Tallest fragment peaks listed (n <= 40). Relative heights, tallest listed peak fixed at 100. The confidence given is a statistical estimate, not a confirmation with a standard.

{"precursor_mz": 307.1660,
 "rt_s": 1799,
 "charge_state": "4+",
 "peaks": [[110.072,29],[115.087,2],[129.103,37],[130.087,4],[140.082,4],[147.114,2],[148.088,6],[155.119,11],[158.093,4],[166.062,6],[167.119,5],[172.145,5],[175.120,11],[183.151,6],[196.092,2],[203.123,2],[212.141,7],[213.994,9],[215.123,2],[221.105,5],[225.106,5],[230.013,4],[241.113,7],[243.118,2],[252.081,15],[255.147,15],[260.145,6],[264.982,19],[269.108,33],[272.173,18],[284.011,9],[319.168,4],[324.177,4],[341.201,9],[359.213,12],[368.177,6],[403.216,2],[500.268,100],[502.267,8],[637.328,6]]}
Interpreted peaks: y1 +R = 175.120, y2 +P = 272.173, y3 +M = 403.216, y4 +P = 500.268, y5 +H = 637.328, y5²⁺ = 319.168, b2 +KM = 260.145, b3 +V = 359.213, y1-NH3 = 158.093, y2-NH3 = 255.147, b2-NH3 = 243.118, b3-H2O = 341.201, int(MH-CO) = 241.113, int(MH) = 269.108, int(VMH) = 368.177, H immonium = 110.072
Plausible peptides:
1) KMVVMHPMPR | 0.99
Mods: none | Intensity explained: 60% | Bonds covered: 7 of 9 | Source protein: Multifunctional protein CAD (CAD, P27708) | Location: 2178-2187

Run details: The specimen is from Homo sapiens. The protease used was trypsin. Note that fragmentation was by HCD.